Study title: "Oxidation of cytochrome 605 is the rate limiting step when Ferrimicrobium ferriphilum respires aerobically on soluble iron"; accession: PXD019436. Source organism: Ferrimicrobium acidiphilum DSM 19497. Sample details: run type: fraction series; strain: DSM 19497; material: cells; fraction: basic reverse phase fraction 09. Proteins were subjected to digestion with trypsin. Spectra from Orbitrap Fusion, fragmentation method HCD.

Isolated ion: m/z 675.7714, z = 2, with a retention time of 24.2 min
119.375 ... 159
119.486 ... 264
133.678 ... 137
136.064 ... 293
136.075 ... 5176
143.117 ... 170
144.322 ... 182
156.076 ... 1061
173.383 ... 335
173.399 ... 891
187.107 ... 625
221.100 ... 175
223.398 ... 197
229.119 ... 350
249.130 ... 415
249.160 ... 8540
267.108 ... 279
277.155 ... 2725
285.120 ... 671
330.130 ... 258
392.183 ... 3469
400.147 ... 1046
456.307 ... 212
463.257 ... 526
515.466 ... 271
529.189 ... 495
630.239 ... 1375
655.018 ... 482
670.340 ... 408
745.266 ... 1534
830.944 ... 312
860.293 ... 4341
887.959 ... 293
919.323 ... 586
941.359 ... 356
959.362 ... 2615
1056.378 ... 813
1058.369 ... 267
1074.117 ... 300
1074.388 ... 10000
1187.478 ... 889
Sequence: YLDVDDTEDEH
Conf.: 0.99
Elemental formula: C56H79N13O26
Calculated monoisotopic mass: 1349.5259 Da
Mass error: +1.7 ppm
Cleavages seen: 10 of 10
From protein: Translation initiation factor IF-2 (infB, A0A0D8FYI4)
Residues: 402-412
Taxon: Ferrimicrobium acidiphilum
Precursor neutral mass: 1349.528 Da
Ion assignments: 1074.388 -> y9, 249.160 -> a2, 136.075 -> imm(Y), 860.293 -> y7, 392.183 -> b3, 277.155 -> b2, 959.362 -> y8, 745.266 -> y6, 630.239 -> y5, 156.076 -> y1, 400.147 -> y3, 1187.478 -> y10, 1056.378 -> y9-H2O, 285.120 -> y2, 529.189 -> y4, 941.359 -> y8-H2O, 229.119 -> internal LD, 267.108 -> y2-H2O, 330.130 -> internal DVD